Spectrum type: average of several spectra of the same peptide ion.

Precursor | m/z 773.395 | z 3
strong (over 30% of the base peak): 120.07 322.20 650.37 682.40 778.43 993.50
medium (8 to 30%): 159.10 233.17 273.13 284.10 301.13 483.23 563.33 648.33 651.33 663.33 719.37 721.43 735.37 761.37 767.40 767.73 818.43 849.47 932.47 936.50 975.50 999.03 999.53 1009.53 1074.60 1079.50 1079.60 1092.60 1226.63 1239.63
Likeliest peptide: NWSLFAVNFFVGSAGASQLFR
Certainty: secure
Modified residues: none | Calculated monoisotopic mass: 2317.1644 Da | Share of listed intensity explained: 89% | Organism: Rattus norvegicus | Residues whose order the peaks leave open: N1-W2, S3-F5, Q18-L19, F20-R21
Peaks accounted for:
- 120.07: imm(F)
- 159.10: imm(W)
- 273.13: a2
- 284.10: b2-NH3
- 301.13: b2
- 322.20: y2
- 483.23: b4-H2O
- 563.33: y4
- 648.33: b5
- 650.37: y5
- 651.33: y5 iso1
- 663.33: b11++
- 719.37: b6
- 721.43: y6
- 735.37: b13++
- 761.37: y7-NH3
- 767.40: parent-H2O+++
- 778.43: y7
- 818.43: b7
- 849.47: y8
- 932.47: b8
- 936.50: y9
- 975.50: y10-H2O
- 993.50: y10
- 999.03: b19++
- 1009.53: y19++
- 1074.60: y11-H2O
- 1079.50: b9
- 1092.60: y11
- 1226.63: b10
- 1239.63: y12

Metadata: Sample origin: Rattus norvegicus. Acquired with CID fragmentation. Low-resolution MS/MS; allow 0.5 m/z on fragment masses.